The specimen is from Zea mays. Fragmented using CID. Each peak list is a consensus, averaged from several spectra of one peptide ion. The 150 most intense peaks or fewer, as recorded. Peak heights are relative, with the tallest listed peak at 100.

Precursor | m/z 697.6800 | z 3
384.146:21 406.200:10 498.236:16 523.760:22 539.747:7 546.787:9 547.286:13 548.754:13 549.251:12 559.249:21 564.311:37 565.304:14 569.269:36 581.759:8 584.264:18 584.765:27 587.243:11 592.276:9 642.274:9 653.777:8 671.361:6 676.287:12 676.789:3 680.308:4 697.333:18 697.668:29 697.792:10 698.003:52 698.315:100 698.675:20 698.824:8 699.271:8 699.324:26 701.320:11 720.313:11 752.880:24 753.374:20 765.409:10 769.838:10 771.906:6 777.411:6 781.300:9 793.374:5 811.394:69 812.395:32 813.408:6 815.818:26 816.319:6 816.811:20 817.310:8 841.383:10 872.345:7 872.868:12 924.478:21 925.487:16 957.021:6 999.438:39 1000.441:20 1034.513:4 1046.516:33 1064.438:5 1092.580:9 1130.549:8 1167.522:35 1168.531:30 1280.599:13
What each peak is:
mz,ion
498.236,y4
569.269,y5 +A
811.394,y7 +LE
406.200,y7^2
924.478,y8 +I
1092.580,y10 +PA
546.787,y10^2
752.880,y14^2
587.243,b5
999.438,b9
548.754,b10^2 +P
1167.522,b11 +A
584.264,b11^2
1280.599,b12 +I
680.308,y6-H2O
793.374,y7-H2O
539.747,b10-H2O^2
559.249,a5
697.668,p^3
549.251,b10^2 isotope
698.003,p^3 isotope
753.374,y14^2 isotope
812.395,y7 isotope
813.408,y7 2nd isotope
925.487,y8 isotope
1000.441,b9 isotope
1168.531,b11 isotope
Proposed peptide: SSQFHPSLDPAILEADAHR (0.90)
Modified residues: none
Molecular formula: C91H139N27O30
Calculated monoisotopic mass: 2090.0181 Da
Matched intensity: 50%
Backbone bonds with an ion: 7 of 18